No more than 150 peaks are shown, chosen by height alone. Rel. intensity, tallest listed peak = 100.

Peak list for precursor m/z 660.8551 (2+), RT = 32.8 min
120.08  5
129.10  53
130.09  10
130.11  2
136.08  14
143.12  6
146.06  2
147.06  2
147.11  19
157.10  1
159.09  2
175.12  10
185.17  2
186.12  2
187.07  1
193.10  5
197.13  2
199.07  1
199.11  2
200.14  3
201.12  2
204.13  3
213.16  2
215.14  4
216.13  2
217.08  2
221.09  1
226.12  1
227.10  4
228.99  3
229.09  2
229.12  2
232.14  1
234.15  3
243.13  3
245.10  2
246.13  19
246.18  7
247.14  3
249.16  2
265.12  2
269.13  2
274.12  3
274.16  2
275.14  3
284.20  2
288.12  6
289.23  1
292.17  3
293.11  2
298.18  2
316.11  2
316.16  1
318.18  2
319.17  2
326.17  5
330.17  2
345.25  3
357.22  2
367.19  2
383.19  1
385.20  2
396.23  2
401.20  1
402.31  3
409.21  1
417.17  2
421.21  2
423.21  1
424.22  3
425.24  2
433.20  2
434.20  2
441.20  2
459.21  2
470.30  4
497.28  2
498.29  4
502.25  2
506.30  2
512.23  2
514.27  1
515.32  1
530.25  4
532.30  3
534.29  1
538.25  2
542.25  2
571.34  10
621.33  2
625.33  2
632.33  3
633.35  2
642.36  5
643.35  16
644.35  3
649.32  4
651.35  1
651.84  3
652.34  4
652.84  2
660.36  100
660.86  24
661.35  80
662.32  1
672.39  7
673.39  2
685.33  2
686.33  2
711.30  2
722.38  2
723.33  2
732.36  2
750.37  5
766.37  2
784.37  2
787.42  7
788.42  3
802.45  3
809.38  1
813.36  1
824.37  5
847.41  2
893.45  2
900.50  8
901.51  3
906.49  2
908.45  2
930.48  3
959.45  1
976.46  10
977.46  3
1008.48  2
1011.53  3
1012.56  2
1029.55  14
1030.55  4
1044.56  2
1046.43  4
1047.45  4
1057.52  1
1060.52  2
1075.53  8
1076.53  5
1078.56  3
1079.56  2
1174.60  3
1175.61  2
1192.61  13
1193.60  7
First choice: unassigned
Observed mass: 1319.696 Da

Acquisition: Conditions of this sample: organism: Metallosphaera javensis and Candidatus Micrarchaeota ARM-1; material: whole cells; treatment: co-culture with symbiont ARM-1. Proteins were proteolysed with trypsin. Instrument used: Orbitrap Exploris 480. Fragmentation used: HCD.